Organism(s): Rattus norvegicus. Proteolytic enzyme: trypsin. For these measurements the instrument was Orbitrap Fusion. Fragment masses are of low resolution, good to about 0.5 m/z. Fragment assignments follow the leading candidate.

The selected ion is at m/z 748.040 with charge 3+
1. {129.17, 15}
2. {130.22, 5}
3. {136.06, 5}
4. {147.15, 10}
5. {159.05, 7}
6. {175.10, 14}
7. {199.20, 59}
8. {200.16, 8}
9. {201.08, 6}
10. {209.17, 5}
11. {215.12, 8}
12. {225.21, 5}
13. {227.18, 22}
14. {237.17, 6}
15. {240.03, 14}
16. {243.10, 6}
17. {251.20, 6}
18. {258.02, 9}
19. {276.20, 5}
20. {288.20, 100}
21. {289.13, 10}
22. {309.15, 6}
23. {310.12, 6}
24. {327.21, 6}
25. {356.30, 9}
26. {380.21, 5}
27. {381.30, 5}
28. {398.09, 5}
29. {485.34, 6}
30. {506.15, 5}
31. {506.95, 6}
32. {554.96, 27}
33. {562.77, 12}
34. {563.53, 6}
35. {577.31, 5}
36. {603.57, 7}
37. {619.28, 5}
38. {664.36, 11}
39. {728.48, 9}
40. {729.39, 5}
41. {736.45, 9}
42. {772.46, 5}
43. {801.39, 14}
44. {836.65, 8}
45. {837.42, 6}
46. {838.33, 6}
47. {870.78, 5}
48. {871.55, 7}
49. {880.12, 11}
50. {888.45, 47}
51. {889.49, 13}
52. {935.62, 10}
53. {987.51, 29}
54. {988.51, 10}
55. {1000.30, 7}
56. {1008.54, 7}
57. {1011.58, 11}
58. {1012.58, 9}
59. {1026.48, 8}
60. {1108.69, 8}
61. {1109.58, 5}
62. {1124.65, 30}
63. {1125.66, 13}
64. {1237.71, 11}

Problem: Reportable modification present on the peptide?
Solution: Nope.

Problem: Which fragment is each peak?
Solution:
  175.10 y1
  199.20 a2
  209.17 b2-H2O
  227.18 b2
  288.20 y2
  356.30 b3
  562.77 y10++
  577.31 y5
  664.36 y6
  736.45 y13++
  801.39 y7
  836.65 y15++
  880.12 y16++
  888.45 y8
  889.49 y8 isotope
  987.51 y9
  1008.54 y18++
  1124.65 y10
  1125.66 y10 isotope
  1237.71 y11

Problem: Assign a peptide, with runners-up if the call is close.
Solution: LLEQSAESFLHVSHSSSDIR (99%)